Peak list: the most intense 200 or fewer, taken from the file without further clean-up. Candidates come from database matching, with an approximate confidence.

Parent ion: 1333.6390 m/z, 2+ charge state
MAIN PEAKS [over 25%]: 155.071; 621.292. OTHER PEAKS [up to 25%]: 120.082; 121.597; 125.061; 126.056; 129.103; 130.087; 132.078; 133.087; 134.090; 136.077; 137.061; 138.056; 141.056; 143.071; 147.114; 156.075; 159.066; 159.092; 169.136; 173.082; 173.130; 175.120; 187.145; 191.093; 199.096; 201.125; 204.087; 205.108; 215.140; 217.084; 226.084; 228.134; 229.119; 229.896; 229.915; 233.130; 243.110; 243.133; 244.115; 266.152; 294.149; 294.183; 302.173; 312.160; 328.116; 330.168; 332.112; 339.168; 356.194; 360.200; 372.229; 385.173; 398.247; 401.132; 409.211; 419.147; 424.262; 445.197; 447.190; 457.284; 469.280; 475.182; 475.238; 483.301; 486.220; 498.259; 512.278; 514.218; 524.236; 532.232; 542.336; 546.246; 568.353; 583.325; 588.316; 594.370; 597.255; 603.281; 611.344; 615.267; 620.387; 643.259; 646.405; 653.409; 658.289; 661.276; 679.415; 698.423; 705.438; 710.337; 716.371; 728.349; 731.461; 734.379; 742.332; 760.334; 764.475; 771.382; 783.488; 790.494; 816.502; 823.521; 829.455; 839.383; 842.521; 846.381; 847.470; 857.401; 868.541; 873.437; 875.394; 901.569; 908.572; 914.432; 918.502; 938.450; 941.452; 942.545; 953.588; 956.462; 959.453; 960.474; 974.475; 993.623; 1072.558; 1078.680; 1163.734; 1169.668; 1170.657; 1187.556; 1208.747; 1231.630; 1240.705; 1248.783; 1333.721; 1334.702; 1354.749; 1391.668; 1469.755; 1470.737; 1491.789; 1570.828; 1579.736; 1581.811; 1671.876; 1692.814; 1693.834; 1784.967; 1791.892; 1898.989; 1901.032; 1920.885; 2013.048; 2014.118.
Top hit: TISEDSIEVLSTC[Carbamidomethyl]PSEALIPDDFK 90%
PTMs: carbamidomethylation on C13
Formula: C115H184N26O44S
Calculated mass: 2665.2680 Da
Source protein: Guanine nucleotide exchange protein SMCR8 (SMCR8, Q8TEV9)
Residues: 511-534
Precursor neutral mass: 2665.263 Da
Order not shown by the fragments: T1-I2, E4-D5, S6-E8, S11-T12, P14-E16
Explained peaks: y5 = 621.292; y2 = 294.183; y11 = 1231.630; internal PDD = 328.116; y14 = 1579.736; y6 = 734.379; y6-H2O = 716.371; y3 = 409.211; internal PSEAL = 498.259; b6-H2O = 615.267; y7-H2O = 829.455; a2 = 187.145; y5-H2O = 603.281; y15 = 1692.814; b8-H2O = 857.401; internal ISED = 445.197; b2 = 215.140; internal PSEA = 385.173; internal PSEALI = 611.344; b9-H2O = 956.462; b7-H2O = 728.349; y1-H2O = 129.103; internal SED = 332.112; internal PDDF = 475.182; y12 = 1391.668; y8 = 918.502; y4 = 524.236; b9 = 974.475; imm(F) = 120.082; b8 = 875.394; b5 = 546.246; y1 = 147.114; y1-NH3 = 130.087; internal ISE = 330.168; internal SEDS = 419.147; internal ISE-H2O = 312.160; y7 = 847.470; y16 = 1791.892; b3 = 302.173

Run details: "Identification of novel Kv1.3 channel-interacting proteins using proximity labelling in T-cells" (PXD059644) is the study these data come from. The analysed material came from Homo sapiens. Enzymatic digestion was performed using trypsin. Spectrometer: Q Exactive. The peak lists were processed by MaxQuant, which moves fragments of known charge to their 1+ m/z.